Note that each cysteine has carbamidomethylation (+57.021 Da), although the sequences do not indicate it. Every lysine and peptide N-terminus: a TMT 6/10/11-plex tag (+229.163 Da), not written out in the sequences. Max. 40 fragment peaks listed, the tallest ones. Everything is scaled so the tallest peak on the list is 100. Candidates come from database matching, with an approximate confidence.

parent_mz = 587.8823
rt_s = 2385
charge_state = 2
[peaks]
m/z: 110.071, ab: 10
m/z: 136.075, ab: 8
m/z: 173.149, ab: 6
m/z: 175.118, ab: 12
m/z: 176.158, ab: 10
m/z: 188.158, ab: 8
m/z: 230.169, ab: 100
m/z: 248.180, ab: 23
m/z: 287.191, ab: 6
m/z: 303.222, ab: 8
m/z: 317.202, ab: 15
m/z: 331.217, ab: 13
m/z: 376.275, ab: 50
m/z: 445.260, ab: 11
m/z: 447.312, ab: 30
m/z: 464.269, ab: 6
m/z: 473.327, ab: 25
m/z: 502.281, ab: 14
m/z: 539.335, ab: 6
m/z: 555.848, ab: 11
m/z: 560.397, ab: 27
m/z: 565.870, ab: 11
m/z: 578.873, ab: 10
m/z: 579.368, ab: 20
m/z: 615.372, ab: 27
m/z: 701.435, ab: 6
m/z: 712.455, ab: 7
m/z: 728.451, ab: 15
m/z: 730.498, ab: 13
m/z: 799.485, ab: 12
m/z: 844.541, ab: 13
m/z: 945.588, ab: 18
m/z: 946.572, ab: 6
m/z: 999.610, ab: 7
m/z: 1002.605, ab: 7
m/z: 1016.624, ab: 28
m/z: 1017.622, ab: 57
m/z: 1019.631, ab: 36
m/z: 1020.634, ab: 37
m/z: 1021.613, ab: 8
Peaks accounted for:
  376.275 y1
  447.312 y2
  560.397 y3
  730.498 y5
  844.541 y6
  331.217 b1
  445.260 b2
  502.281 b3
  728.451 b5
  799.485 b6
  303.222 a1
  578.873 p-H2O^2
  579.368 p-NH3^2
  230.169 tag ion
Peptide call: TNGIIAK, 99%
Mods: only the fixed ones
Formula: C47[13C]8H97N11[15N]2O14
Monoisotopic mass: 1173.7487 Da
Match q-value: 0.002
Peptide ends: one end was not made by the enzyme

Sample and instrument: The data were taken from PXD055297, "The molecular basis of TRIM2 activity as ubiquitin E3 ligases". Species in the dataset: Homo sapiens and Mus musculus. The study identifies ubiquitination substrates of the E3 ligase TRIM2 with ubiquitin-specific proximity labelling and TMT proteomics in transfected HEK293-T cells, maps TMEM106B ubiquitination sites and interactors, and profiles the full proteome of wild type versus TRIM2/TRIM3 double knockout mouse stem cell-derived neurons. Protease used: trypsin. The data were collected using HCD fragmentation.